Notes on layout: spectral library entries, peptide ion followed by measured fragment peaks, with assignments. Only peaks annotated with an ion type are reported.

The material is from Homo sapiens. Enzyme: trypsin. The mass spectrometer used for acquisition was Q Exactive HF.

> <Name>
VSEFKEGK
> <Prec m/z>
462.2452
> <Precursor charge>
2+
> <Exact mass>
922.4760
102.055;82 imm E
120.081;167 imm F
129.102;999 y1-18
130.086;134 y1-17
147.113;176 y1
159.113;380 a2
169.097;404 b2-18
186.122;47 y2-18
187.108;269 b2
189.086;146 int(SE-28)
199.070;37 int(SE-18)
204.135;135 y2
217.081;181 int(SE)
276.171;306 int(FK)
298.139;64 b3-18
315.168;237 y3-18
333.176;193 y3
360.189;46 y6-18^2
364.149;44 int(SEF)
387.203;48 int(EFK-18)
405.212;68 int(EFK)
412.711;231 y7^2
492.248;40 int(SEFK)
534.254;63 int(EFKE)
608.338;434 y5
719.365;67 y6-18
737.380;166 y6
806.409;34 y7-18
824.415;708 y7
Match probability: 0.99

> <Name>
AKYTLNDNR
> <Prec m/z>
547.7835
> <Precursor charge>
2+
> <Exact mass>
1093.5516
136.076;78 imm Y
175.119;607 y1
200.139;308 b2
289.161;609 y2
363.201;89 b3
518.232;99 y4
715.329;104 y6-17
732.366;561 y6
895.427;999 y7
Match probability: 0.99

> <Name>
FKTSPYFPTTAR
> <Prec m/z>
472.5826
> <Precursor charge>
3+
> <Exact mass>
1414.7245
120.081;999 imm F
136.075;237 imm Y
175.119;279 y1
233.128;54 int(PY-28)
246.158;46 y2
261.123;50 int(PY)
273.155;76 y5^2
347.201;51 y3
448.249;219 y4
527.296;143 y5-18
545.303;655 y5
692.363;50 y6
724.355;47 b6
Match probability: 0.99

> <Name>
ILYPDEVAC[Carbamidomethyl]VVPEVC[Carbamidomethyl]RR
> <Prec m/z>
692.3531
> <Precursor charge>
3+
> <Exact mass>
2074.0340
102.055;59 imm E
136.076;574 imm Y
175.118;246 y1
185.092;86 int(PD-28)
199.180;655 a2
213.087;184 int(PD)
227.176;548 b2
342.129;236 int(PDE)
562.607;107 y14^3
587.793;78 y9^2
623.313;310 y10^2
672.269;71 int(PDEVAC[Carbamidomethyl])
672.845;358 y11^2
737.367;454 y12^2
794.876;285 y13^2
799.391;110 y6-17
816.412;66 y6
843.409;999 y14^2
924.935;360 y15^2
981.470;70 y16^2
Match probability: 0.99